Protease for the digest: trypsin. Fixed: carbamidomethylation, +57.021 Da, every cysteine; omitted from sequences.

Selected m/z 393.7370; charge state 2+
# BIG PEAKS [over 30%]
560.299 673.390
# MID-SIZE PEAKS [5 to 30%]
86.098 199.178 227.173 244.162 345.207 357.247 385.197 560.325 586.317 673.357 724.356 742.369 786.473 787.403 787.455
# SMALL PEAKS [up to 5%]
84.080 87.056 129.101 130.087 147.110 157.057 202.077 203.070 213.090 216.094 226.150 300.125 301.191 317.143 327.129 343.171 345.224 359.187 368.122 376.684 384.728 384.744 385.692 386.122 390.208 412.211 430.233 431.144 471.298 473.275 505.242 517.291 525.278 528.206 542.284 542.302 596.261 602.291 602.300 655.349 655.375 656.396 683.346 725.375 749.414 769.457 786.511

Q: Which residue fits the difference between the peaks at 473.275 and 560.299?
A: The gap equals 87.024 and corresponds to serine (S), which has a residue mass of 87.032.

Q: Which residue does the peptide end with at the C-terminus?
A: Lysine, symbol K.

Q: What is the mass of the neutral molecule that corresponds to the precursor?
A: Computed: 785.459 Da. Method: (m/z − 1.00728) × 2.

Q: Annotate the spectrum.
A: 147.110 = y1 +K, 244.162 = y2 +P, 345.207 = y3 +T, 473.275 = y4 +Q, 560.299 = y5 +S, 673.390 = y6 +L, 227.173 = b2 +IL, 129.101 = y1-H2O, 130.087 = y1-NH3, 226.150 = y2-H2O, 542.302 = y5-H2O, 655.375 = y6-H2O, 199.178 = a2, 384.728 = prec-H2O(2+), 216.094 = SQ internal, 317.143 = SQT internal, 84.080 = imm. K-NH3, 86.098 = imm. L/I

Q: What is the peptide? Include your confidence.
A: {"ILSQTPK": "99%"}

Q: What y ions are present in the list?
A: y1, y2, y3, y4, y5 and y6.

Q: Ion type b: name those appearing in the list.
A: b2.

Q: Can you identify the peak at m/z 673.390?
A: mz=673.390; ion=y6; description=the last 6 residues (LSQTPK), charge 1+

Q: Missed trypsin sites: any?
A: Zero.